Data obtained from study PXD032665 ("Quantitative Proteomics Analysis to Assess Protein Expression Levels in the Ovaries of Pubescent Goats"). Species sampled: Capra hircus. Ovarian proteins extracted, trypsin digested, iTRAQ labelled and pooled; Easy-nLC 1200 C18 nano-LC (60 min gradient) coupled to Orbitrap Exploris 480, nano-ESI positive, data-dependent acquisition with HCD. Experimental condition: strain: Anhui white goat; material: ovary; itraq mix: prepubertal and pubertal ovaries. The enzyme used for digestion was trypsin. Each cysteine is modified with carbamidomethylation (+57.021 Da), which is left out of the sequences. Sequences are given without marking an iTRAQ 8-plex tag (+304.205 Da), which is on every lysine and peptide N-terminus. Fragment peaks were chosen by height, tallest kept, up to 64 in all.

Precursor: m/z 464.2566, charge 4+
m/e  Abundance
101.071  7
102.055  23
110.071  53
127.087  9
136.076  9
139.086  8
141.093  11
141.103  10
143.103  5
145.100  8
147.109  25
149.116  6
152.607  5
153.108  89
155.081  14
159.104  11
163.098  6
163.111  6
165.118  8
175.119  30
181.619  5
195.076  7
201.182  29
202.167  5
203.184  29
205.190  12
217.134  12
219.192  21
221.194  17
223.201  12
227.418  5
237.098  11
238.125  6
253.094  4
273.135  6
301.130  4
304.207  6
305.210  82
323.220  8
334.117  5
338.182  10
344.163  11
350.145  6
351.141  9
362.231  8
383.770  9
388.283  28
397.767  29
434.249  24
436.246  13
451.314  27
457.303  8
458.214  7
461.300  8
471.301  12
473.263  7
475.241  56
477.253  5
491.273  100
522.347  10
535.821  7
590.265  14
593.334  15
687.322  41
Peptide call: EGPFKPDHYR
ID confidence: 0.99
Modifications: only the fixed ones | Chemical formula: C71[13C]14H128N22[15N]2O22 | Precursor mass error: -3.9 ppm | Share of listed intensity explained: 36% | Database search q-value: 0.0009 | Measured neutral mass: 1852.997 Da | Residues whose order the peaks leave open: P3-K5
Peak identities:
- b2+, 491.273
- y3+, 475.241
- immonium H, 110.071
- y5+, 687.322
- y1+, 175.119
- b1+, 434.249
- immonium E, 102.055
- y4+, 590.265
- y5++, 344.163
- y2+, 338.182
- immonium Y, 136.076
- b2-H2O+, 473.263
- y3-NH3+, 458.214
- int(PDH), 350.145
- y3++, 238.125